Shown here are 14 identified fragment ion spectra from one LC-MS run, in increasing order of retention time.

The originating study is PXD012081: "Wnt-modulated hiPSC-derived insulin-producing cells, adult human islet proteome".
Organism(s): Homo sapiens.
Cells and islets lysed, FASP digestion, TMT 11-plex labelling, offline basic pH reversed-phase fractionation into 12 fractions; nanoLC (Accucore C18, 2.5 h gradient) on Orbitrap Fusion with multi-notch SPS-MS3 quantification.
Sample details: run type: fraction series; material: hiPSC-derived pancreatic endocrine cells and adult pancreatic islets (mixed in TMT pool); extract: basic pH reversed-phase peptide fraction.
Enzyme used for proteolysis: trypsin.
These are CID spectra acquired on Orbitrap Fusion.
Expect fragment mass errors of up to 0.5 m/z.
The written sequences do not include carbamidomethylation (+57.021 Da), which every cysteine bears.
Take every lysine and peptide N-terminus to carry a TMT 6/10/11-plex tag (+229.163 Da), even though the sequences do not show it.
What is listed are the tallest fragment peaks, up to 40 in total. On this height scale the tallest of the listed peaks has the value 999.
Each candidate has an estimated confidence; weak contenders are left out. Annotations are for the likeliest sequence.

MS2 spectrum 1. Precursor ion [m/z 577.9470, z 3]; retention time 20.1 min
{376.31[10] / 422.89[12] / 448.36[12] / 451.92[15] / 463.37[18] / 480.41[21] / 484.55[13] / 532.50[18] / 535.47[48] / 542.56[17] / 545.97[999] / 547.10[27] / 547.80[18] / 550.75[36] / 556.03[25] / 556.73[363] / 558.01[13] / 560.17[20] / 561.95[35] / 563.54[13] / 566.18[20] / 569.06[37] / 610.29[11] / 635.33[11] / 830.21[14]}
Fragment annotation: 480.41: b6(2+), 561.95: b7(2+) +Y
Peptide: DCIM(+15.99)HGYM(+15.99)SK
Estimated probability: 90%
Formula: C67[13C]8H120N16[15N]2O22S3
Error: -0.2 ppm
Matched intensity: 3%
Bonds covered: 2 of 9
From protein: Beta-adrenergic receptor kinase 1 (GRK2, P25098)
Organism: Homo sapiens

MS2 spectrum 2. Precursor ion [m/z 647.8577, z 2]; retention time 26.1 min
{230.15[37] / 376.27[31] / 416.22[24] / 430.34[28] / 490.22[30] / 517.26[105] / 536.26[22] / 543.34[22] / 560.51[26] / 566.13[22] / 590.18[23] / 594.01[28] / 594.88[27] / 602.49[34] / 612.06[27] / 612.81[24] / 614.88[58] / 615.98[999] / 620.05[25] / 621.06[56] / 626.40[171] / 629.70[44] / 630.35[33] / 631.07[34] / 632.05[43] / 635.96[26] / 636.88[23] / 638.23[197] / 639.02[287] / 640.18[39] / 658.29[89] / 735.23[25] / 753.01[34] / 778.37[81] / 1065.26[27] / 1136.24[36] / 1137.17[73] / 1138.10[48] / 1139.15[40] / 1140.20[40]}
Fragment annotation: 376.27: y1 +K, 536.26: y2 +C, 778.37: y4 +EI, 517.26: b3 +TAD, 639.02: prec-H2O(2+)
Peptide: TADEICK
Estimated probability: 85%
Formula: C49[13C]8H97N11[15N]2O18S
Error: +0.3 ppm
Matched intensity: 17%
Bonds covered: 3 of 6
From protein: Formin-like protein 2 (FMNL2, Q96PY5)
Organism: Homo sapiens

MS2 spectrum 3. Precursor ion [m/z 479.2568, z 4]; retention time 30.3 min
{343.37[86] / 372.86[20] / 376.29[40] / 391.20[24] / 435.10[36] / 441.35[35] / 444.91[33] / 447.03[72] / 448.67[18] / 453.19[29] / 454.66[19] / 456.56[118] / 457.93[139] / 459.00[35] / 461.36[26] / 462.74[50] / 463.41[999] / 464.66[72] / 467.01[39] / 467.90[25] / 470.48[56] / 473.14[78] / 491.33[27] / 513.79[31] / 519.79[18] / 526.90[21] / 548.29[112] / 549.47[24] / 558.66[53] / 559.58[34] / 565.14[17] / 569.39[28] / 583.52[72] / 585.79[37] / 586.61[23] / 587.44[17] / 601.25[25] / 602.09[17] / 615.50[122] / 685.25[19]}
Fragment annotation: 376.29: y1 +K, 491.33: y2 +D, 548.29: y3 +G, 343.37: y4(2+) +H, 615.50: b9(2+), 456.56: b10(3+) or b6(2+), 549.47: y3 13C
Peptide: RDGWPAM(+15.99)GIHGDK
Estimated probability: 98%
Formula: C78[13C]8H134N22[15N]2O23S
Error: -0.1 ppm
Matched intensity: 19%
Bonds covered: 4 of 12
From protein: Probable ATP-dependent RNA helicase DDX5 (DDX5, P17844)
Organism: Homo sapiens

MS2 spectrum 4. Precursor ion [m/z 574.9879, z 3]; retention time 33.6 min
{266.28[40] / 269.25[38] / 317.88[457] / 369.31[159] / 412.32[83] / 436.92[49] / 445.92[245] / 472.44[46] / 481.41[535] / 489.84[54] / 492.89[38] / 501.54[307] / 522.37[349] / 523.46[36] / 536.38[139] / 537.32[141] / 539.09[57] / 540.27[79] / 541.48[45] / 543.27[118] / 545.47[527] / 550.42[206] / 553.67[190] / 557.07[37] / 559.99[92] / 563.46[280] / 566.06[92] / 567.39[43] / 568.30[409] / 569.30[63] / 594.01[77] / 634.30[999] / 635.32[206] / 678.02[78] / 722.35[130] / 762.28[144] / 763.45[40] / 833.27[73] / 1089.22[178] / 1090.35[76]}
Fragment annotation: 369.31: y3 +PPR, 537.32: y5 +PA, 269.25: y5(2+), 634.30: y6 +P, 317.88: y6(2+), 762.28: y7 +Q, 833.27: y8 +A, 501.54: y10(2+) +PA, 568.30: b4, 722.35: b6 +PG, 445.92: b8(2+) +PA, 545.47: b10(2+) +AQ, 594.01: b11(2+) +P, 678.02: b13(2+) +PA, 550.42: b4-H2O, 436.92: b8-H2O(2+), 472.44: b9-H2O(2+), 536.38: b10-H2O(2+), 540.27: a4, 481.41: b9(2+) or b3, 569.30: b4 13C, 635.32: y6 13C, 763.45: y7 13C
Peptide: GPPSPGPAAQPPAPPR
Estimated probability: 99%
Formula: C75[13C]4H124N21[15N]O21
Error: +0.2 ppm
Matched intensity: 74%
Bonds covered: 7 of 15
From protein: Selenoprotein N (SELENON, Q9NZV5)
Organism: Homo sapiens

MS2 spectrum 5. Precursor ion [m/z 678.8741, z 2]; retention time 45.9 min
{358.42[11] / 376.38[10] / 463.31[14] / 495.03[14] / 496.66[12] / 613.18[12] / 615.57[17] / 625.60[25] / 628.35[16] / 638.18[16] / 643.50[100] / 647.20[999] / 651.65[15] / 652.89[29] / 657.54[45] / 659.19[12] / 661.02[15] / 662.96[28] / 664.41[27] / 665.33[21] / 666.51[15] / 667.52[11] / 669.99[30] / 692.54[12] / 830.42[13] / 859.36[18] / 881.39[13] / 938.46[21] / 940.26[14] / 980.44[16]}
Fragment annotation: 664.41: a4, 669.99: prec-H2O(2+)
Peptide: M(+15.99)VSEIYLTR
Estimated probability: 90%
Formula: C57[13C]4H102N13[15N]O18S
Error: +1.1 ppm
Matched intensity: 4%
Bonds covered: 0 of 8

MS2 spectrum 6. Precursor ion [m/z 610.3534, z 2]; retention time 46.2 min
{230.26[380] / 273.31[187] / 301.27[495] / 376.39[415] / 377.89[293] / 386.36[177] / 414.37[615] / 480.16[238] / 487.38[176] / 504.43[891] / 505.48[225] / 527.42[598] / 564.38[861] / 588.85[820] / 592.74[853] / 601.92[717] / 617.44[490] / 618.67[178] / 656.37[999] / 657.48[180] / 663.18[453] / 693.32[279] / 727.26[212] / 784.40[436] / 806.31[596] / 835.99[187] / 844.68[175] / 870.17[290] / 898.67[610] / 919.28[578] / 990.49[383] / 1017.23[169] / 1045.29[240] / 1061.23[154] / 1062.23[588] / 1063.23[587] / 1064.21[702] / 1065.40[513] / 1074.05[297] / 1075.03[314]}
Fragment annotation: 564.38: y4, 693.32: y5 +E, 806.31: y6 +L, 919.28: y7 +I, 301.27: b1 +A, 414.37: b2 +I, 527.42: b3 +L, 656.37: b4 +E, 784.40: b5 +Q, 898.67: b6 +N, 273.31: a1, 386.36: a2, 657.48: b4 13C
Peptide: AILEQNFR
Estimated probability: 99%
Formula: C52[13C]4H91N14[15N]O15
Error: -0.1 ppm
Matched intensity: 38%
Bonds covered: 6 of 7
From protein: Tripartite motif-containing protein 29 (TRIM29, Q14134)
Organism: Homo sapiens

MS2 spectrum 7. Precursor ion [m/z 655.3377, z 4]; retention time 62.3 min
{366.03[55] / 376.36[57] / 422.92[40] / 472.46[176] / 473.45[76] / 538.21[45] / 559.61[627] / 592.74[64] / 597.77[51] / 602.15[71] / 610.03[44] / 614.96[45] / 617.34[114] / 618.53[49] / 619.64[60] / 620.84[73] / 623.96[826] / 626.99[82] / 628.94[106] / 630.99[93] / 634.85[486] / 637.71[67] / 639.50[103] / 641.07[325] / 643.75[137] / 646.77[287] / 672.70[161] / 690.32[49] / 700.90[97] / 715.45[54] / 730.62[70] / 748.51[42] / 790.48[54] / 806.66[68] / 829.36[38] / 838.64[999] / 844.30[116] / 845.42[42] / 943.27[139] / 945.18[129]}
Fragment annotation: 838.64: y12(2+), 559.61: y12(3+), 945.18: y14(2+) +NV, 617.34: b3 +QCV, 844.30: b5 +IN, 943.27: b6 +V, 472.46: b6(2+), 620.84: b9(2+) +PSL, 700.90: b10(2+) +C, 618.53: b3 13C, 845.42: b5 13C
Peptide: QCVINVPSLCGM(+15.99)DHTEKR
Estimated probability: 90%
Formula: C103[13C]8H186N30[15N]2O34S3
Error: +1.4 ppm
Matched intensity: 41%
Bonds covered: 6 of 17
From protein: Protein kinase C alpha type (PRKCA, P17252)
Organism: Homo sapiens

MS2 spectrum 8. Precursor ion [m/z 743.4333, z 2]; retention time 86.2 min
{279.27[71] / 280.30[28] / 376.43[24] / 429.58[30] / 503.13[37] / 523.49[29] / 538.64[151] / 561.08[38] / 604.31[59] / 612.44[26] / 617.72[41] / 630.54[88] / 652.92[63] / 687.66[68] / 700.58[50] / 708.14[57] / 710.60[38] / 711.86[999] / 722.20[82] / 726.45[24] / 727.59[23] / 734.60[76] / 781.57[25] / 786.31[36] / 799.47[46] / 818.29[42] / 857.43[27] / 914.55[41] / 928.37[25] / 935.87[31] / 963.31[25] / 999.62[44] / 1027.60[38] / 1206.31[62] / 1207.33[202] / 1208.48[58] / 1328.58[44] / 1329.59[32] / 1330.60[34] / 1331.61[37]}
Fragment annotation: 700.58: y7, 799.47: y8 +V, 857.43: b7, 914.55: b8 +G, 1027.60: b9 +L, 612.44: y6-NH3, 781.57: y8-H2O, 734.60: prec-H2O(2+)
Peptide: GSLAEVAGLQVGR
Estimated probability: 90%
Formula: C61[13C]4H113N18[15N]O20
Error: +0.4 ppm
Matched intensity: 11%
Bonds covered: 5 of 12
From protein: Phosphatidylinositol 3,4,5-trisphosphate-dependent Rac exchanger 1 protein (PREX1, Q8TCU6)
Organism: Homo sapiens

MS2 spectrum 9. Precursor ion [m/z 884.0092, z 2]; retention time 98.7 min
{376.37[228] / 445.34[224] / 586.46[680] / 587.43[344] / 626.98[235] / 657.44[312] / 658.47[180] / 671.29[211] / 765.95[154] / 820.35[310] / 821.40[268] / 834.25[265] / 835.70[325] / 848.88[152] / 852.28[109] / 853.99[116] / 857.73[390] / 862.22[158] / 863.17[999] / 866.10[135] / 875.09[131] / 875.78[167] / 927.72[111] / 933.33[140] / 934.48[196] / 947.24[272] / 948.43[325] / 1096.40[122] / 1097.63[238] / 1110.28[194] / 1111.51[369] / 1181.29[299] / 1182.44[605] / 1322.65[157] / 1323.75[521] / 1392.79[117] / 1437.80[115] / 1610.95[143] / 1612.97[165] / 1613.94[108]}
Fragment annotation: 376.37: y1 +K, 586.46: y3 +PL, 657.44: y4 +A, 820.35: y5 +Y, 933.33: y6 +I, 1096.40: y7 +Y, 1322.65: y9 +PE, 445.34: b2 +TN, 671.29: b4 +PE, 834.25: b5 +Y, 947.24: b6 +I, 1110.28: b7 +Y, 1181.29: b8 +A, 875.09: prec-H2O(2+), 875.78: prec-NH3(2+), 587.43: y3 13C
Peptide: TNPEYIYAPLK
Estimated probability: 99%
Formula: C78[13C]8H133N15[15N]2O22
Error: +1.0 ppm
Matched intensity: 39%
Bonds covered: 7 of 10
From protein: NF-kappa-B-repressing factor (NKRF, O15226)
Organism: Homo sapiens

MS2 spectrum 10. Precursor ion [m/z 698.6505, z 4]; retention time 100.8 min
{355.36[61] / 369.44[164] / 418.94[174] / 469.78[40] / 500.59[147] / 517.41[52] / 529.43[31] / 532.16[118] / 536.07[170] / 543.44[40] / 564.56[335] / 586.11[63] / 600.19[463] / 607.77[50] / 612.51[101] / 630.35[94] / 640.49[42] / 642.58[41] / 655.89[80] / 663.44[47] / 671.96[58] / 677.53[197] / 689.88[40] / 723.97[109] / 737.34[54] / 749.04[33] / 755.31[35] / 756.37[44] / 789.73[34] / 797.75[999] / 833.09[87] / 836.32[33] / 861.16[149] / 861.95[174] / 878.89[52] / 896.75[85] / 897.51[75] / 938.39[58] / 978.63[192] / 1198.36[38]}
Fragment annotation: 612.51: y6(2+), 655.89: y7(2+) +S, 749.04: y9(2+) +VS, 797.75: y10(2+) +P, 532.16: y10(3+), 833.09: y11(2+) +A, 861.95: y12(2+) +G, 896.75: y13(2+) +A, 978.63: y14(2+) +Y, 755.31: y17(3+) +AHV, 529.43: b2 +LW, 737.34: b4 +AH, 369.44: b4(2+), 836.32: b5 +V, 418.94: b5(2+), 500.59: b6(2+) +Y, 536.07: b7(2+) +A, 564.56: b8(2+) +G, 600.19: b9(2+) or b3
Peptide: LWAHVYAGAPVSSPEYTKK
Estimated probability: 99%
Formula: C123[13C]12H206N27[15N]3O33
Error: +1.9 ppm
Matched intensity: 72%
Bonds covered: 10 of 18
From protein: Ubiquitin-conjugating enzyme E2 K (UBE2K, P61086)
Organism: Homo sapiens

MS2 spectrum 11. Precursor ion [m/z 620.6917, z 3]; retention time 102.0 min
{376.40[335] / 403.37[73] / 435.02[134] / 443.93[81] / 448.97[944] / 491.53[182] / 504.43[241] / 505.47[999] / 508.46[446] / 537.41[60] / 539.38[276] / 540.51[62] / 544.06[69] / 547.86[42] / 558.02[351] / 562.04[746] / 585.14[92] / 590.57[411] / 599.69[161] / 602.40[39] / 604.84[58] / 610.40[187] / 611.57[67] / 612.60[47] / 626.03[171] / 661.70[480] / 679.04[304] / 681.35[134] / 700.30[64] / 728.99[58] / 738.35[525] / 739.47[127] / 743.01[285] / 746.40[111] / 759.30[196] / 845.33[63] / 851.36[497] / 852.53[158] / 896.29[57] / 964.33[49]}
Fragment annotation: 376.40: y1 +K, 539.38: y2 +Y, 610.40: y3 +A, 681.35: y4 +A, 738.35: y5 +G, 851.36: y6 +L, 759.30: b6, 896.29: b7 +H, 448.97: b7(2+), 505.47: b8(2+) +I, 562.04: b9(2+) +L, 590.57: b10(2+) +G, 626.03: b11(2+) +A, 661.70: b12(2+) +A, 743.01: b13(2+) +Y, 540.51: y2 13C, 611.57: y3 13C, 739.47: y5 13C, 852.53: y6 13C
Peptide: AGGALCHILGAAYK
Estimated probability: 99%
Formula: C78[13C]8H140N20[15N]2O21S
Error: +2.1 ppm
Matched intensity: 71%
Bonds covered: 8 of 13
From protein: SWI/SNF complex subunit SMARCC1 (SMARCC1, Q92922)
Organism: Homo sapiens

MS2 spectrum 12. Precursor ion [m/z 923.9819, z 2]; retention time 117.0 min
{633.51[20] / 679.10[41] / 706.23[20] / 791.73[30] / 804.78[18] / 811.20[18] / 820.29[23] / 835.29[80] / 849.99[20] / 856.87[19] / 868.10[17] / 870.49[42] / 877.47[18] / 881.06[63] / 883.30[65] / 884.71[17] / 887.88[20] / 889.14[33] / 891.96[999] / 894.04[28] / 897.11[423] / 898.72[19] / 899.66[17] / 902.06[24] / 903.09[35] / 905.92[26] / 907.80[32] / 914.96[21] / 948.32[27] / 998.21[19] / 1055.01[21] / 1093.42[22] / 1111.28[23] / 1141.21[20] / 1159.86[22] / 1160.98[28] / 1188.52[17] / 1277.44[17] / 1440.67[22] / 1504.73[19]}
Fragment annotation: 706.23: b4, 835.29: b5 +E, 1111.28: b7 +YL, 1093.42: b7-H2O, 914.96: prec-H2O(2+)
Peptide: LYTVEYLSNM(+15.99)VGGR
Estimated probability: 90%
Formula: C79[13C]4H132N19[15N]O25S
Error: -0.3 ppm
Matched intensity: 7%
Bonds covered: 3 of 13
From protein: Bleomycin hydrolase (BLMH, Q13867)
Organism: Homo sapiens

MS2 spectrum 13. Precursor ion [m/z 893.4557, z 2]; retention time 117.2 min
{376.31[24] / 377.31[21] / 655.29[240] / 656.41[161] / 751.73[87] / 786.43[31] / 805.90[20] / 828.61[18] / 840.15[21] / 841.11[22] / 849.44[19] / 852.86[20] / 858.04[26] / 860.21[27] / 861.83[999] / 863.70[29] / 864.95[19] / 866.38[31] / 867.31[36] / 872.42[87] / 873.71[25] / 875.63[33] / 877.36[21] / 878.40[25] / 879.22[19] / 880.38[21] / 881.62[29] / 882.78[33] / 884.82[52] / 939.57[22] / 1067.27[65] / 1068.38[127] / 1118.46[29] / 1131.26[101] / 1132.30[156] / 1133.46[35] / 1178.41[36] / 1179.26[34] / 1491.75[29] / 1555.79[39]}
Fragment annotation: 1131.26: y11, 655.29: b3 +FYD
Peptide: FYDPTAGVVM(+15.99)LDGR
Estimated probability: 90%
Formula: C77[13C]4H125N18[15N]O24S
Error: -0.1 ppm
Matched intensity: 12%
Bonds covered: 1 of 13
From protein: Mitochondrial potassium channel ATP-binding subunit (ABCB8, Q9NUT2)
Organism: Homo sapiens

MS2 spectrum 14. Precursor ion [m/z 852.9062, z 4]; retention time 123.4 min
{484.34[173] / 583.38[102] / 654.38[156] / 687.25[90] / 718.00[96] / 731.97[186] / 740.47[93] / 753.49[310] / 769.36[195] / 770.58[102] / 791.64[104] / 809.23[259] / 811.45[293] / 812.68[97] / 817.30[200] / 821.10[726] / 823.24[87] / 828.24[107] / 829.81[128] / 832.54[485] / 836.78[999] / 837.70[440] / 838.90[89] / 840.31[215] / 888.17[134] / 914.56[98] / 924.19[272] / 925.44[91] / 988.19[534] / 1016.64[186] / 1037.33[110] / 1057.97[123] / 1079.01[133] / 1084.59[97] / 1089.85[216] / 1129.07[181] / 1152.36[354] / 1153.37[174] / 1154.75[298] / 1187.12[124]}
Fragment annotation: 484.34: y4, 583.38: y5 +V, 654.38: y6 +A, 769.36: y7 +D, 840.31: y8 +A, 718.00: y13(2+), 687.25: y19(3+), 1129.07: y21(2+) +PT, 791.64: y22(3+) +D, 740.47: b4, 811.45: b5 +A, 1152.36: b8 +LID, 888.17: b14(2+), 988.19: b16(2+) +AE, 1016.64: b17(2+) +G, 1154.75: b19(2+) +M(+15.99)E, 1079.01: b28(3+), 914.56: b15-H2O(2+), 1153.37: b8 13C
Peptide: FLSYALIDPTHEGTAEGM(+15.99)ENM(+15.99)ADAVTHAR
Estimated probability: 99%
Formula: C143[13C]4H227N38[15N]O50S2
Error: -0.2 ppm
Matched intensity: 41%
Bonds covered: 15 of 28
From protein: Golgi-specific brefeldin A-resistance guanine nucleotide exchange factor 1 (GBF1, Q92538)
Organism: Homo sapiens